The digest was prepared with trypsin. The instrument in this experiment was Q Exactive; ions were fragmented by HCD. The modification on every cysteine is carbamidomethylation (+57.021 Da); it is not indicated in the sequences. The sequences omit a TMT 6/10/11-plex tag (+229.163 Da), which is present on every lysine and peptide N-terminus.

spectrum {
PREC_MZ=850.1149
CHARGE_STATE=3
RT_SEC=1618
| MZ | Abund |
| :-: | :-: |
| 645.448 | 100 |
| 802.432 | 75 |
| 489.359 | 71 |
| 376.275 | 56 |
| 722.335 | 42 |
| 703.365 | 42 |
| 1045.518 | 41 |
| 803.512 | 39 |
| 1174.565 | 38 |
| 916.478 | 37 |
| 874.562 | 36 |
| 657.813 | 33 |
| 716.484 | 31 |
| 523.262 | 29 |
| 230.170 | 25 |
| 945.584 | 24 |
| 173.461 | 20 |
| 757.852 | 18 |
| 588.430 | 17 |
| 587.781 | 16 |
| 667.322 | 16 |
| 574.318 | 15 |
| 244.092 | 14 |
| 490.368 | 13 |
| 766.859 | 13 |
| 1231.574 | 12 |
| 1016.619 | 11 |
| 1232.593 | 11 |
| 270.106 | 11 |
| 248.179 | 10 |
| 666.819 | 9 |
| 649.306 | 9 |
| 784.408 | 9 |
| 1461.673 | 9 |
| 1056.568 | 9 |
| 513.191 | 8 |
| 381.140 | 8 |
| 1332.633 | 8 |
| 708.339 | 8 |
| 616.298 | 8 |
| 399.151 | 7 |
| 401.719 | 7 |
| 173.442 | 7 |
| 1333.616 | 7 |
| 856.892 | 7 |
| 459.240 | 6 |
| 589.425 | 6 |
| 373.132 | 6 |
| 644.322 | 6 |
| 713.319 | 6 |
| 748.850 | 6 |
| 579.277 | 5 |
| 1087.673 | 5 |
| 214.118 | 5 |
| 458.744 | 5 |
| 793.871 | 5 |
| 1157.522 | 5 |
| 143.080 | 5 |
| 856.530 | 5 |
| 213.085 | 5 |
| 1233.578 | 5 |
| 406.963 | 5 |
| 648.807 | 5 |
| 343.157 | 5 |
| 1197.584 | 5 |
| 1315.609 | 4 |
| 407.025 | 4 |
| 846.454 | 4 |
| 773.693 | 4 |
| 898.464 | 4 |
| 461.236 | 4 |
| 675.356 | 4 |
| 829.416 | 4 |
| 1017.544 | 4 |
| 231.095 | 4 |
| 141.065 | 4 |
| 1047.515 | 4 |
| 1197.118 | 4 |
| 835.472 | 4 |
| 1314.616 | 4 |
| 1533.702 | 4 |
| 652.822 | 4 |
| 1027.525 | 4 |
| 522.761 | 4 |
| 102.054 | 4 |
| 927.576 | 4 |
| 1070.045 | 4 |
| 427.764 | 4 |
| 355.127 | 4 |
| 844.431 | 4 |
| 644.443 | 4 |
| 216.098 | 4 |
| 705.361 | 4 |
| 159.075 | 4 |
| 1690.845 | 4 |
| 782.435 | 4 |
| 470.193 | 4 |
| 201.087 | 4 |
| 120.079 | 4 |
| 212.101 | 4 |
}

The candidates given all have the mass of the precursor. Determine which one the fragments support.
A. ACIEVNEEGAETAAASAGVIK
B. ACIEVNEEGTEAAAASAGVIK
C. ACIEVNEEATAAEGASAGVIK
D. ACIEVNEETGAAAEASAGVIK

ACIEVNEEGTEAAAASAGVIK, labeled B.

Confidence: secure, 99%
Fragment annotation: y4 = 645.448, b5 = 802.432, y2 = 489.359, y1 = 376.275, b4 = 703.365, b7 = 1045.518, y6 = 803.512, b8 = 1174.565, b6 = 916.478, y7 = 874.562, y5 = 716.484, cleaved tag = 230.170, y8 = 945.584, y3 = 588.430, b3 = 574.318, internal NE = 244.092, b9 = 1231.574, y9 = 1016.619, b5-H2O = 784.408, b11 = 1461.673, b10 = 1332.633, internal NEE = 373.132, y10 = 1087.673, internal VN = 214.118, b8-NH3 = 1157.522, internal AA = 143.080, y7-H2O = 856.530, internal TE-H2O = 213.085, b10-NH3 = 1315.609, b6-H2O = 898.464, b2 = 461.236, internal TE = 231.095, internal GT-H2O = 141.065, b10-H2O = 1314.616, b7-H2O = 1027.525, imm(E) = 102.054, y8-H2O = 927.576, internal NEE-H2O = 355.127, parent-NH3+++ = 844.431, internal SAG = 216.098, internal GT = 159.075, internal EA = 201.087